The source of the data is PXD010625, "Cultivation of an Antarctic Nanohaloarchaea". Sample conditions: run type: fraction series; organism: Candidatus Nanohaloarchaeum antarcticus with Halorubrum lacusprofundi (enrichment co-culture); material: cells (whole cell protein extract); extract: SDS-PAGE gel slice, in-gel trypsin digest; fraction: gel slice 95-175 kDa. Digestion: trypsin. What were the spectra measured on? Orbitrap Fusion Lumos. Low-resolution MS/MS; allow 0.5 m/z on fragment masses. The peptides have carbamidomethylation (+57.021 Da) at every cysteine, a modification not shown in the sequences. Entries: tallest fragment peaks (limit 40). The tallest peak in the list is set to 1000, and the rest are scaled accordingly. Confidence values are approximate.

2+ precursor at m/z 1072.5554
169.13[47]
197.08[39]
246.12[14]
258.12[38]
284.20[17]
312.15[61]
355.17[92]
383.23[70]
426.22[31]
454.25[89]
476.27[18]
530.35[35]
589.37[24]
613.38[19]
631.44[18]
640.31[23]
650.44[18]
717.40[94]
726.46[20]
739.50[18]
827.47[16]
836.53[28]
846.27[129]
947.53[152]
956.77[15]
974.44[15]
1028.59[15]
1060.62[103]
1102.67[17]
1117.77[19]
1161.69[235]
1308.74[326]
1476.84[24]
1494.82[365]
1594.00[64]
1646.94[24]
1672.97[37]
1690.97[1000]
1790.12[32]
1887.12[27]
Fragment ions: 246.12 is y2; 258.12 is b3; 355.17 is b4; 426.22 is a5; 454.25 is b5; 476.27 is y4; 589.37 is y5; 650.44 is b7; 717.40 is y7; 836.53 is b8; 846.27 is y15^2+; 947.53 is y9; 1060.62 is y10; 1161.69 is y11; 1308.74 is y12; 1476.84 is y13-H2O; 1494.82 is y13; 1594.00 is y14; 1672.97 is y15-H2O; 1690.97 is y15; 1790.12 is y16; 1887.12 is y17
What it could be:
1. AADPVPVWFTLTEGALTEAR - confident
Mods: none
Theoretical neutral mass: 2143.0950 Da
Intensity explained: 86%
Cleavages seen: 13 of 19
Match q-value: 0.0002
Observed mass: 2143.096 Da
Residues the ladder does not order: A1-D3, T12-E13, G14-A15, T17-E18, A19-R20